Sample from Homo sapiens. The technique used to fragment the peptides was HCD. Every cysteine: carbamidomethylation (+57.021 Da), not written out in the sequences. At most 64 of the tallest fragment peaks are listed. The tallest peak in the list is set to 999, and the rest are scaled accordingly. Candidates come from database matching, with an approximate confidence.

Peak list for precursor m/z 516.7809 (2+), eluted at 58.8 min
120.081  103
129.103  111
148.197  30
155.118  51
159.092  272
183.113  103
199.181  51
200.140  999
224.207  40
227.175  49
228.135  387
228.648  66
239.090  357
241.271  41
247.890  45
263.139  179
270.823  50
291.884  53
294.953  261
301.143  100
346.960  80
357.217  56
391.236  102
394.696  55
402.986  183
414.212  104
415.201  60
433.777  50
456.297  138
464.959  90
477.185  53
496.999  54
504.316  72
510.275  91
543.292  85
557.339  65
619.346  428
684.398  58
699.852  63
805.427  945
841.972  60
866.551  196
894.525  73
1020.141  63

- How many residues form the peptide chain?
  8 residues long.

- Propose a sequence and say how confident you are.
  {"NLWN[+0.9840]LKPF": "secure, 99%"}

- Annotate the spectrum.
  200.140  a_2
805.427  y_6
619.346  y_5
228.135  b_2
159.092  immonium W
263.139  y_2
414.212  b_3
120.081  immonium F
391.236  y_3
543.292  int WN[+0.9840]LK
504.316  y_4
415.201  int LWN[+0.9840]

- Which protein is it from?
  Signal transducer and activator of transcription 5A (STAT5A, P42229), residues 639 to 646.

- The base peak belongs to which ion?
  That peak, m/z 200.140, is a_2: the first 2 residues (NL), charge 1+, minus CO.

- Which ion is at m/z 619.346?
  m/z 619.346 is assigned as y_5, that is, the last 5 residues (NLKPF), charge 1+.